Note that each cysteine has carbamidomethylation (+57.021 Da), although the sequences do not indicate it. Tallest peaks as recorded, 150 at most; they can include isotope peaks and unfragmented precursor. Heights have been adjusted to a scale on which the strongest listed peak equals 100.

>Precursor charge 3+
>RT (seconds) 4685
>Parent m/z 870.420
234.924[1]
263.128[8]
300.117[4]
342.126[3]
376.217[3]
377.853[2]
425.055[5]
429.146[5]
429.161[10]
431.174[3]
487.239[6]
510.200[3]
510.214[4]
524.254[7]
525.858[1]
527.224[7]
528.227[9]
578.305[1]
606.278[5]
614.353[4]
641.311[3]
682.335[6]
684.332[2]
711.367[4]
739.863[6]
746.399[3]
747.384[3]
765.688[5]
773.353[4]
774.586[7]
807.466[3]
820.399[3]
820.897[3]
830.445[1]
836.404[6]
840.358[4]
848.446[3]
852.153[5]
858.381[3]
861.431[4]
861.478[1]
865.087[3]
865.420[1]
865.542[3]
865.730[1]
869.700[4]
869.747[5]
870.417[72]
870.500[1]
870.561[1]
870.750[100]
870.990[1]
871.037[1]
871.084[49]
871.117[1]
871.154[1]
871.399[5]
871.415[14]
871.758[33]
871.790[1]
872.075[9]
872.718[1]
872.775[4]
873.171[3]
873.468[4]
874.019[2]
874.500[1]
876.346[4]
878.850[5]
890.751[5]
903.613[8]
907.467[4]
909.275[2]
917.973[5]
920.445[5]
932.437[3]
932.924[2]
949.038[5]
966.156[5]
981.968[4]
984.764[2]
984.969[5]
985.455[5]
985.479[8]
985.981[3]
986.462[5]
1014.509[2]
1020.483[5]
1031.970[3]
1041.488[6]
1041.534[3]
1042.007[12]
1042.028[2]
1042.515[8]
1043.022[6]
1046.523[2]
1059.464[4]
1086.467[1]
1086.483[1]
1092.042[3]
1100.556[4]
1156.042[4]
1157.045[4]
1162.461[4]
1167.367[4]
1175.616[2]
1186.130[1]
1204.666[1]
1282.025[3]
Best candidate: SPDEVLESIYGLMEGKDPATTGATK (prob. 0.90)
Modifications: none
Chemical formula: C112H181N27O42S
Calculated mass: 2608.2578 Da
Order taken from the database: S1-D3, S8-I9, Y10-E14, G15-K16, P18-A19, G22-K25
Peak annotations: 376.217 y4 | 578.305 y6 | 746.399 y8 | 861.431 y9 | 1046.523 y11 | 820.399 y16^2 | 920.445 y18^2 | 984.969 y19^2 | 1041.534 y20^2 | 300.117 b3 | 429.161 b4 | 528.227 b5 | 641.311 b6 | 932.437 b17^2 | 510.214 b5-H2O | 870.417 precursor^3 | 820.897 y16^2+i | 870.750 precursor^3+i | 871.084 precursor^3+2i | 985.479 y19^2+i | 985.981 y19^2+2i | 1042.028 y20^2+i

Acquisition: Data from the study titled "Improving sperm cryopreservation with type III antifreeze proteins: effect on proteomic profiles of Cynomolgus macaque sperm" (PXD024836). Sample conditions: organism: Macaca fascicularis; material: sperm. Digestion was done with trypsin. The mass spectrometer used for acquisition was timsTOF Pro.